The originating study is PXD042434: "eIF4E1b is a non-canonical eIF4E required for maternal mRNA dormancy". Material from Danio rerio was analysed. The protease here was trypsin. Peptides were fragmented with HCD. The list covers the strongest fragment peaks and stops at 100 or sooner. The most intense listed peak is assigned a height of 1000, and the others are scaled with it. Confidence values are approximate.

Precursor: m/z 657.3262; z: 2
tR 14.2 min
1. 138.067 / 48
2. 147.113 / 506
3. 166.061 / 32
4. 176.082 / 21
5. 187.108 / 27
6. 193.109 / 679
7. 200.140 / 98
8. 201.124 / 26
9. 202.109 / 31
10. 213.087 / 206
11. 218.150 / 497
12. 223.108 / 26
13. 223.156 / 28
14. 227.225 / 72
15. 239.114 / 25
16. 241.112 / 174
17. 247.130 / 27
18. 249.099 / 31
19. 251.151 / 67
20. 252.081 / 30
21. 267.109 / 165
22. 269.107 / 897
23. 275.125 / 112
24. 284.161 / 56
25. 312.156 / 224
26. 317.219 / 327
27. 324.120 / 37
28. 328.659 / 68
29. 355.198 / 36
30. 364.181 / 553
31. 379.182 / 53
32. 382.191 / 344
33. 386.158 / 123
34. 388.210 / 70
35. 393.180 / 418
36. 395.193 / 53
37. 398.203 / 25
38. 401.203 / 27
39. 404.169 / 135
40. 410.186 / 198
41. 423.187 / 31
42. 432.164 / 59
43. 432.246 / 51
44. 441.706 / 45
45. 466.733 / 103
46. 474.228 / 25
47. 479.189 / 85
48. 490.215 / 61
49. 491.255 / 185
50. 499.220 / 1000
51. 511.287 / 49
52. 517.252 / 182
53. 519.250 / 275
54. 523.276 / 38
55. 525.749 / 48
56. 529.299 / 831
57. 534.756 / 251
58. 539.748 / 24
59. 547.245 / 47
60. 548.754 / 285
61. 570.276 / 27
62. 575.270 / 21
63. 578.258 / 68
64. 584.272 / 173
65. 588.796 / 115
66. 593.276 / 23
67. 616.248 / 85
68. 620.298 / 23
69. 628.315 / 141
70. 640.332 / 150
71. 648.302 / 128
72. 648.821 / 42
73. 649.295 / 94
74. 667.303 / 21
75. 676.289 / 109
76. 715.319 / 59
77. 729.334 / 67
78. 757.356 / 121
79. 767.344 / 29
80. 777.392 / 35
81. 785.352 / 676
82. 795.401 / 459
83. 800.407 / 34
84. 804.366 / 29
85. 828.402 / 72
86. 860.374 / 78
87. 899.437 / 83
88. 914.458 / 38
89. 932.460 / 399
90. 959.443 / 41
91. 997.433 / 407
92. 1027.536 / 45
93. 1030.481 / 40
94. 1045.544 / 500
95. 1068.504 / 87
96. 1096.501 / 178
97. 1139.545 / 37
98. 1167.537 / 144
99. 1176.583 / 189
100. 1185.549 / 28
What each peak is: [(147.113, "y1"), (200.140, "y2-H2O"), (201.124, "y2-NH3"), (213.087, "PD internal"), (218.150, "y2"), (223.156, "LH-CO internal"), (239.114, "HE-CO internal"), (241.112, "a2"), (247.130, "HH-CO internal"), (249.099, "HE-H2O internal"), (251.151, "LH internal"), (267.109, "HE internal"), (269.107, "b2"), (275.125, "HH internal"), (312.156, "PDV internal"), (317.219, "y3"), (328.659, "b5++"), (364.181, "b3-H2O"), (382.191, "b3"), (386.158, "HHE-H2O internal"), (388.210, "LHH internal"), (393.180, "b6++"), (398.203, "y7++"), (404.169, "HHE internal"), (432.246, "y4"), (441.706, "b7++"), (466.733, "y8++"), (479.189, "HEPD internal"), (490.215, "b8-H2O++"), (491.255, "a4"), (499.220, "b8++"), (511.287, "y5-H2O"), (517.252, "LHHE internal"), (519.250, "b4"), (523.276, "y9++"), (529.299, "y5"), (539.748, "b9-H2O++"), (548.754, "b9++"), (575.270, "b10-H2O++"), (584.272, "b10++"), (588.796, "y10++"), (640.332, "y6-H2O"), (757.356, "a6"), (767.344, "b6-H2O"), (777.392, "y7-H2O"), (785.352, "b6"), (795.401, "y7"), (932.460, "y8"), (997.433, "b8"), (1027.536, "y9-H2O"), (1045.544, "y9"), (1068.504, "a9"), (1096.501, "b9"), (1139.545, "a10"), (1167.537, "b10"), (1176.583, "y10")]
Leading candidate: HMLHHEPDVAK (prob. 99%)
Modified residues: none; Formula: C57H88N18O16S; Mass error: +2.4 ppm; Explained intensity: 79%; Cleavages seen: 10 of 10; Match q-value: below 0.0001; Protein match: Wilms tumor protein homolog (42sp43, A0A8M1NDU3); Position in protein: 274-284; Taxon: Danio rerio; Neutral mass: 1312.638 Da